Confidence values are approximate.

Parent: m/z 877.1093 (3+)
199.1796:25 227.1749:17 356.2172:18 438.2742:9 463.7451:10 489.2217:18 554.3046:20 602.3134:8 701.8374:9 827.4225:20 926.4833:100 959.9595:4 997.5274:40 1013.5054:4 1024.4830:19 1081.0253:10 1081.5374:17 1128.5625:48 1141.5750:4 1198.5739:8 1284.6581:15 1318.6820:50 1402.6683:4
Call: AVREELEWQGFGVMAPNLLGC[Carbamidomethyl]PR, probability 0.99
PTMs: carbamidomethylation on C21; Calculated monoisotopic mass: 2628.2941 Da; Precursor mass error: +4.6 ppm; Matched intensity: 67%; Bond coverage: 9 of 22; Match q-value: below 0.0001; Residues whose order the peaks leave open: A1-E7, Q9-G10, P16-L19, G20-R23
Annotated peaks: 199.18 internal LL-28 | 227.17 internal LL | 463.75 y(8)(2+) | 489.22 y(4) | 701.84 b(12)(2+) | 827.42 b(7) | 926.48 y(8) | 997.53 y(9) | 1013.51 b(8) | 1128.56 y(10) | 1198.57 b(10) | 1284.66 y(12) | 1402.67 b(12)

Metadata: The specimen is from Pseudomonas putida KT2440. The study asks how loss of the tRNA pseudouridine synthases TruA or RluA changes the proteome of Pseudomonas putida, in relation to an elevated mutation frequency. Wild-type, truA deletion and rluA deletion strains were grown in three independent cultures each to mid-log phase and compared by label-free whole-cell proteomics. Sample conditions: strain: PaW85 (KT2440 isogenic); material: whole cells; genotype: wild type; medium: M9 glucose + casamino acids; time: mid-log phase. The protease used was trypsin. Instrument | LTQ Orbitrap XL.